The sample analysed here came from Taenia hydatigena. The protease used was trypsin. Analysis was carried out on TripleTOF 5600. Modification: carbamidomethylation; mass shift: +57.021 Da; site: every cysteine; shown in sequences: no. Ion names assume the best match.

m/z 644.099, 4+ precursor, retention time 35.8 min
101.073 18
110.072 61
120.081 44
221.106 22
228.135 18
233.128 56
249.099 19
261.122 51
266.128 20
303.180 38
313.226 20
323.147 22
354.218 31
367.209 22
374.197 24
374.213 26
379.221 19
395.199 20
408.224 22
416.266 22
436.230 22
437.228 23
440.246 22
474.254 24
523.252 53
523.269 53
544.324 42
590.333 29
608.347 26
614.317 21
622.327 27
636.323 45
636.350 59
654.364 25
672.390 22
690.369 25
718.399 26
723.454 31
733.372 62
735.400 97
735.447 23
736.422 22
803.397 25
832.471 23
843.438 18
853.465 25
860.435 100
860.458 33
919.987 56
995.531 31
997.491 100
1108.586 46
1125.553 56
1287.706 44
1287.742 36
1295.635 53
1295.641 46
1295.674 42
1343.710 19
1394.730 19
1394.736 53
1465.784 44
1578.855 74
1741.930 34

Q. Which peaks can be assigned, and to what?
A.
- y3, 303.180
- y4, 416.266
- y5, 544.324
- y6, 672.390
- y8, 860.435
- y9, 997.491
- y10, 1125.553
- y12, 1295.674
- y13, 1394.730
- y14, 1465.784
- y15, 1578.855
- y16, 1741.930
- y17++, 919.987
- b4, 395.199
- b5, 523.269
- b6, 636.350
- b8, 832.471
- b9, 995.531
- b11++, 590.333
- b7-NH3, 718.399
- b8-NH3++, 408.224
- a4, 367.209
- internal AVG, 228.135
- internal PY-CO, 233.128
- internal PY, 261.122
- internal HQ, 266.128
- internal QHG, 323.147
- internal GLQH, 436.230
- imm Q, 101.073
- imm H, 110.072

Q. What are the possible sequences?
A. {"GSIHQLVPYLAVGLQHGMQQIGAR": "almost certain, 99%"}

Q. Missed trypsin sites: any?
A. The peptide contains none.

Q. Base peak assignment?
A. For m/z 997.491, the assignment is y9: the last 9 residues (HGMQQIGAR), charge 1+.

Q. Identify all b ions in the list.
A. b4, b5, b6, b8, b9 and b11.

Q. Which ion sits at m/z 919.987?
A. The annotation at m/z 919.987 is y17++, which stands for the last 17 residues (PYLAVGLQHGMQQIGAR), charge 2+.